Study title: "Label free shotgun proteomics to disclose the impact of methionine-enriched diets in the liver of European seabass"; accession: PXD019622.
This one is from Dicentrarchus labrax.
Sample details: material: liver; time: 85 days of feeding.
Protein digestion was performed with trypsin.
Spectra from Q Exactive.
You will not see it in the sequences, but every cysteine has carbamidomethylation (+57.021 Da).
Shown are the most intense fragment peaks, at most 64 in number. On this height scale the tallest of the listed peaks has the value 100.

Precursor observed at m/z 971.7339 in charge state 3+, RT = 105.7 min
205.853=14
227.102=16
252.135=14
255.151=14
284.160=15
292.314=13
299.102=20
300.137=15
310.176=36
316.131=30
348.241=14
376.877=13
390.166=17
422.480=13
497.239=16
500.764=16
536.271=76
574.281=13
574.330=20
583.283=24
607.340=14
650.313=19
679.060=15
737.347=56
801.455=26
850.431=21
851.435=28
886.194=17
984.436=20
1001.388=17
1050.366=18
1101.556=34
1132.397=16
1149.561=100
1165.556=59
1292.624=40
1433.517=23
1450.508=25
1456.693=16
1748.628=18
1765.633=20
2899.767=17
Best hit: KPDDWDEDMDGEWEPAM[+15.9949]ISNPEYK 0.90
Modifications: oxidation on M17
Elemental formula: C126H177N29O47S2
Error: +0.2 ppm
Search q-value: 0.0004
Neutral mass: 2912.180 Da
Stretches of unproven order: K1-D8, M9-E12, W13-E14, P15-M17, P21-E22, Y23-K24
Marked peaks:
m/z 310.18: y2
m/z 316.13: PAM[+15.9949] internal
m/z 390.17: PEY internal
m/z 536.27: y4
m/z 574.28: y10-H2O^2
m/z 583.28: y10^2
m/z 650.31: y5
m/z 737.35: y6
m/z 850.43: y7
m/z 1001.39: b8
m/z 1101.56: y10-CH4SO
m/z 1165.56: y10
m/z 1433.52: b12
m/z 1748.63: b14